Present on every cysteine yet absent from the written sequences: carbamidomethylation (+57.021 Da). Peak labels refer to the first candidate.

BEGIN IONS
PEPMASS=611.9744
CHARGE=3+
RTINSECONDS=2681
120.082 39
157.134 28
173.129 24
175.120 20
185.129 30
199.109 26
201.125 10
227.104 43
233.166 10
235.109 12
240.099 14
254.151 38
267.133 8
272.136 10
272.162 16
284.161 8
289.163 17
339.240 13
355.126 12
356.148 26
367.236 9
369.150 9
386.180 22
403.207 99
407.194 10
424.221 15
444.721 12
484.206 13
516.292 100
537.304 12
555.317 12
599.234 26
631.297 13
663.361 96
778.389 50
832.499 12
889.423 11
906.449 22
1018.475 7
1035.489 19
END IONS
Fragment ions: 175.120 y1, 289.163 y2, 403.207 y3, 516.292 y4, 663.361 y5, 778.389 y6, 906.449 y7, 1035.489 y8, 631.297 y10++, 185.129 b2, 272.162 b3, 272.136 y2-NH3, 386.180 y3-NH3, 889.423 y7-NH3, 444.721 y7-H2O++, 254.151 b3-H2O, 367.236 b4-H2O, 555.317 b6-H2O, 157.134 a2, 173.129 internal SI-CO, 199.109 internal TP, 201.125 internal SI, 227.104 internal PE, 356.148 internal PEE, 484.206 internal PEEQ, 599.234 internal PEEQD, 120.082 immonium F
Best match: LASISTPEEQDFINNR
P(correct): 99%
Modified residues: none
Formula: C78H124N22O29
Monoisotopic mass: 1832.8905 Da
Mass error: +5.9 ppm
Explained intensity: 85%
Backbone bonds with an ion: 11 of 15
Protein: Brevican core protein (BCAN, Q96GW7)
Observed mass: 1832.901 Da
Residues the ladder does not order: L1-A2, I4-T6, P7-E8

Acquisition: Derived from Homo sapiens. For these spectra the fragmentation method was HCD.